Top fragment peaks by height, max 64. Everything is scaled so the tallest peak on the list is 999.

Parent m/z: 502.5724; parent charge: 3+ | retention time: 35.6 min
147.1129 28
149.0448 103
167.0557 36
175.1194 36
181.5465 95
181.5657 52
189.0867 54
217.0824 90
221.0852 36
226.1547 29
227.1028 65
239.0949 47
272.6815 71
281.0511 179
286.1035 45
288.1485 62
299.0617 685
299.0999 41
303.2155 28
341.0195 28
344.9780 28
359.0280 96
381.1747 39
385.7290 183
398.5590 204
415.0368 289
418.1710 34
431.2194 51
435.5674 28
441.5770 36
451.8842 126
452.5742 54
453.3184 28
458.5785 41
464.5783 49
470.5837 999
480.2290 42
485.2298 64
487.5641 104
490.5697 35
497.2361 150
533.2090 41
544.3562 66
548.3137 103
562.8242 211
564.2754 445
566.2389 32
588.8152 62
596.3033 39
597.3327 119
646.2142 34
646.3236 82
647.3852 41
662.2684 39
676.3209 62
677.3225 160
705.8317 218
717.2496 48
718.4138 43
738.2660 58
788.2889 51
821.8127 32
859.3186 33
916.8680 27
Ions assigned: 175.1194 is y1; 303.2155 is y2; 548.3137 is y5; 596.3033 is y12^2; 646.2142 is b5; 647.3852 is y6; 676.3209 is y13^2; 717.2496 is b6; 718.4138 is y7; 788.2889 is b7; 859.3186 is b8
Peptide matches:
#1 [+57.0215]-PC[+57.0215]SEDAAAVSASKR, 40%

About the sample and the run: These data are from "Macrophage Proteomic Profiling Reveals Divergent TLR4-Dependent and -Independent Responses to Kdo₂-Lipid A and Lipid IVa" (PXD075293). Taxonomy: Mus musculus. Sample details: strain: immortalized bone-marrow-derived macrophages (iBMDM); material: cells; genotype: wild type; treatment: Pam3CSK4 priming then transfected Kdo2-lipid A (double stimulation); time: 6 h priming then 24 h transfection. Digest: trypsin. Fragmentation was carried out by HCD, with LTQ Orbitrap Elite as the instrument.